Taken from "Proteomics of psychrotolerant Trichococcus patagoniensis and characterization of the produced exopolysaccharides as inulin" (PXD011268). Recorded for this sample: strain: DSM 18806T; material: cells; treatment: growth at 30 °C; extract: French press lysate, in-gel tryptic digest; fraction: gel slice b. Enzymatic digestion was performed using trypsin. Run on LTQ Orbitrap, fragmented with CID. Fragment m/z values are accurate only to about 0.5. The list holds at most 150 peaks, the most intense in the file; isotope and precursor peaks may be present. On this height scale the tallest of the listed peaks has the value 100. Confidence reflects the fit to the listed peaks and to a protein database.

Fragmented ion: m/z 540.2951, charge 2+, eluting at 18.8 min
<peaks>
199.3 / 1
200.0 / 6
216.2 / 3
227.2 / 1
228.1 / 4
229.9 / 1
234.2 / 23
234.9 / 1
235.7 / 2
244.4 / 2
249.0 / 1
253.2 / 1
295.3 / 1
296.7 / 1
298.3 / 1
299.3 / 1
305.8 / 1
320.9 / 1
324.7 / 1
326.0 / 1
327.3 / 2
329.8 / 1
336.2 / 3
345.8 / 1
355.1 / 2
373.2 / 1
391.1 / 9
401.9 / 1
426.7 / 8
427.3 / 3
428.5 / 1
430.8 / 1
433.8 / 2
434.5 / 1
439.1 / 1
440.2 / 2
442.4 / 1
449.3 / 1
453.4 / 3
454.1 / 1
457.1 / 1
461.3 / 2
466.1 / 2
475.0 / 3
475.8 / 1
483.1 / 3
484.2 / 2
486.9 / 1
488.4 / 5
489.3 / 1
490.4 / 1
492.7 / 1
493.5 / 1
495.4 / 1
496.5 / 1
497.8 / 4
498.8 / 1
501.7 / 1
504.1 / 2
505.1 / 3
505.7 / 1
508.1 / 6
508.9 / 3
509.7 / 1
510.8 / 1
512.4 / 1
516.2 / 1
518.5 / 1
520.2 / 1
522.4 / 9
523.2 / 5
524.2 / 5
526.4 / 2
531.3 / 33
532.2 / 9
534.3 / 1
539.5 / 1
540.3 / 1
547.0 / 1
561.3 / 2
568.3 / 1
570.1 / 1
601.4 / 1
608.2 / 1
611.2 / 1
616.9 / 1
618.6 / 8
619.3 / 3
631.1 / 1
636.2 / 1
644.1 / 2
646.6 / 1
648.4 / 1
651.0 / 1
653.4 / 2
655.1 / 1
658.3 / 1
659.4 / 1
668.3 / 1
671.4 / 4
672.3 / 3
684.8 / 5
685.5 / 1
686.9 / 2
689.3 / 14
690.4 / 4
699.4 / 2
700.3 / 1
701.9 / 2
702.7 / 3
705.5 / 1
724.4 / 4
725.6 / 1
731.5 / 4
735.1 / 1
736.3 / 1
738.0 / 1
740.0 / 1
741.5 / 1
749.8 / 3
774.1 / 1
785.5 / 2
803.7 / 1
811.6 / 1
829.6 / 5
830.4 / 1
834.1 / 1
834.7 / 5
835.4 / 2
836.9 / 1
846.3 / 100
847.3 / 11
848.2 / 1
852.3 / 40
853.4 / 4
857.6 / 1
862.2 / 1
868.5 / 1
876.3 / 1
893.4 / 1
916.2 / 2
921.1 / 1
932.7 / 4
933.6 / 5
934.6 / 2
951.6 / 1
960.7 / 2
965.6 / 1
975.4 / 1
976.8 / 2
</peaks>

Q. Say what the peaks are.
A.
200.0: a2
228.1: b2
234.2: y2
391.1: b3
505.1: y4
531.3: prec-H2O++
671.4: y6-H2O
689.3: y6
690.4: y6 M+1
731.5: b6
835.4: y7-NH3
846.3: b7
847.3: b7 M+1
852.3: y7
853.4: y7 M+1

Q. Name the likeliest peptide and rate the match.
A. NLYALRDSK (0.99)

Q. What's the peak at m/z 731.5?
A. The signal at m/z 731.5 corresponds to b6, namely the first 6 residues (NLYALR), charge 1+.

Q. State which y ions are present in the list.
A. y2, y4, y6 and y7.

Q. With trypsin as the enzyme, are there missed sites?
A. No cut occurred after R6, so the count is 1.